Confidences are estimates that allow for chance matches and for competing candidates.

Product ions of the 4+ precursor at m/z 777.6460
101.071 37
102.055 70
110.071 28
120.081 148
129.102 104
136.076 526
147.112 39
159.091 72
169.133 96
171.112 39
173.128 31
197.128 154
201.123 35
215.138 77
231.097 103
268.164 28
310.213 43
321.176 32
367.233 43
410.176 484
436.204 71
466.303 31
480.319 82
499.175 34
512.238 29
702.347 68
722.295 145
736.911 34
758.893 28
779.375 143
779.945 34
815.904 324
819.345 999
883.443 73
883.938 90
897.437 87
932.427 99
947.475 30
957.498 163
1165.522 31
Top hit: LGIPVIGVVDTNHSPEGIDYVIPGNDDSSK
Est. probability: 0.90
Modified residues: none
Formula: C136H215N35O48
Intensity explained: 69%
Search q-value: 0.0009
Measured neutral mass: 3106.555 Da
Stretches of unproven order: L1-G2, I3-V5, I6-D19, Y20-V21, G24-D26
Assigned peaks:
101.071 37 unknown
102.055 70 Imm-E
110.071 28 Imm-H
120.081 148 unknown
129.102 104 y(1)-18
136.076 526 Imm-Y
147.112 39 y(1)
159.091 72 unknown
169.133 96 internal-PV-28
171.112 39 b(2)
173.128 31 unknown
197.128 154 internal-PV
201.123 35 unknown
215.138 77 unknown
231.097 103 unknown
268.164 28 internal-GIP
310.213 43 internal-IPV
321.176 32 y(3)
367.233 43 internal-GIPV
410.176 484 y(8)^2+
436.204 71 y(4)
466.303 31 internal-PVIGV
480.319 82 b(5)
499.175 34 internal-PGNDD
512.238 29 unknown
702.347 68 unknown
722.295 145 y(7)
736.911 34 unknown
758.893 28 unknown
779.375 143 unknown
779.945 34 unknown
815.904 324 unknown
819.345 999 y(8)
883.443 73 unknown
883.938 90 unknown
897.437 87 unknown
932.427 99 y(9)
947.475 30 unknown
957.498 163 b(19)^2+
1165.522 31 unknown

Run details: Enzyme used for proteolysis: trypsin. Data were collected with HCD fragmentation on Q Exactive HF.